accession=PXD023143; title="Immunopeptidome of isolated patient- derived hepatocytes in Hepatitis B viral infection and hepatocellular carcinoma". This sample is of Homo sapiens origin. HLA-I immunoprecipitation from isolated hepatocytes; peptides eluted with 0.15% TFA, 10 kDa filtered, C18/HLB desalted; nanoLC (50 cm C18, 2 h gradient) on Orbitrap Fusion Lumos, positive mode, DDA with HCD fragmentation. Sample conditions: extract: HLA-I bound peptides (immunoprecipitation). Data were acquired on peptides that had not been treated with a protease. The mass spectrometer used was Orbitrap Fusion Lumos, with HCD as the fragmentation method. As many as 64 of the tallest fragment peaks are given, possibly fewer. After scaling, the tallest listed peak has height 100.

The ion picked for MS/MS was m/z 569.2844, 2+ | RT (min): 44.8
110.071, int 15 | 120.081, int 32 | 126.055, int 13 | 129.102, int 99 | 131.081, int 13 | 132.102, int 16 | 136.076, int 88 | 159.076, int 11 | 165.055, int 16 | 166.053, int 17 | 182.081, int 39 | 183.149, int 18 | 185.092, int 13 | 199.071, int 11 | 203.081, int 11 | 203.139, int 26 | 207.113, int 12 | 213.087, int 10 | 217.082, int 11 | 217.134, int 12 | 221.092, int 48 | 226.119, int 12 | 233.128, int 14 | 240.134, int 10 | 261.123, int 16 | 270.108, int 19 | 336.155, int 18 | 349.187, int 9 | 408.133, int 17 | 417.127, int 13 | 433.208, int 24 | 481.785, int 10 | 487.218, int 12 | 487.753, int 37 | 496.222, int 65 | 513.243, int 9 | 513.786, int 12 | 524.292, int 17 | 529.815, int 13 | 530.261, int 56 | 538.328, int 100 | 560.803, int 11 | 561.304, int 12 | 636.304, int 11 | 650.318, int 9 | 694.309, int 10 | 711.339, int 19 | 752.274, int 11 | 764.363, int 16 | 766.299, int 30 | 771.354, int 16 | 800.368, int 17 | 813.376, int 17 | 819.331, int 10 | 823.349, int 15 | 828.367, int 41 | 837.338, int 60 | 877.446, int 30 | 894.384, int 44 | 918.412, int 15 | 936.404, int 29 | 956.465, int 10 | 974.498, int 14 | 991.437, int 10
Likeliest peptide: YPIQNM(+15.99)DKL
Chance of being right: 0.99
Other candidates: none
Elemental formula: C50H80N12O16S; Monoisotopic mass: 1136.5536 Da; Precursor mass error: +0.6 ppm; Cleavages seen: 5 of 8
Fragment annotation: 132.102 = y1 | 136.076 = immonium Y | 233.128 = a2 | 261.123 = b2 | 487.753 = y8++ | 636.304 = y5 | 764.363 = y6 | 877.446 = y7 | 974.498 = y8